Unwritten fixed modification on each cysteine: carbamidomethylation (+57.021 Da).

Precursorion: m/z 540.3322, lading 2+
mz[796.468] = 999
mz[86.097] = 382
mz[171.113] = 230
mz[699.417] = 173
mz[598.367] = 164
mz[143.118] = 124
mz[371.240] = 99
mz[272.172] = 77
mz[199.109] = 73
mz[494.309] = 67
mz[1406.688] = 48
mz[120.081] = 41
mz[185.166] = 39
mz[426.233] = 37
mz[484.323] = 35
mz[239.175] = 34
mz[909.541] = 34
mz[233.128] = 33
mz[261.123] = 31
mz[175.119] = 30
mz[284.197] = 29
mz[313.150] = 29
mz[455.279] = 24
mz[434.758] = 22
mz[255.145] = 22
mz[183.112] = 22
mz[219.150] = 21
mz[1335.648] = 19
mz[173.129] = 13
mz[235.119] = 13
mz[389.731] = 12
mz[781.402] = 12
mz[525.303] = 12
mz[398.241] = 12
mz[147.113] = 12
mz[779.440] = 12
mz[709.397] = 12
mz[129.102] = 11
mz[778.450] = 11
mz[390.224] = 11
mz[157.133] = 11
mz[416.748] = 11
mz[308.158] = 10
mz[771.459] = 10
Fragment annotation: y1 +R (175.119); y2 +P (272.172); y3 +V (371.240); y4 +I (484.323); y5 +N (598.367); y6 +T (699.417); y7 +P (796.468); y8(2+) +L (455.279); b2 +GL (171.113); b3 +L (284.197); y2-NH3 (255.145); y7-H2O (778.450); y7-NH3 (779.440); y7-H2O(2+) (389.731); y7-NH3(2+) (390.224); a2 (143.118); int(PT) (199.109); int(PTN) (313.150); int(LPTN) (426.233); int(PTNIV) (525.303); imm L/I (86.097)
Likeliest peptide: GLLPTNIVPR
Certainty: high
Modified residues: none | Theoretical neutral mass: 1078.6499 Da | Error: -0.0 ppm | Explained intensity: 83% | Backbone bonds with an ion: 8 of 9 | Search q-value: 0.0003 | Precursor neutral mass: 1078.650 Da | Order not fixed by the main ion series: G1-L2

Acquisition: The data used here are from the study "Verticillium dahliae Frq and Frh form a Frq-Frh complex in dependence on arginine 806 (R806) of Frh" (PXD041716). Biological source: Verticillium dahliae JR2. The sample: strain: JR2; material: mycelium; medium: simulated xylem medium; time: 2 days; extract: GFP pull-down eluate. Cleaved with trypsin. The spectra were recorded on Q Exactive HF. These are deconvoluted peaks, so an ion of higher charge, the precursor included, can appear at its 1+ m/z.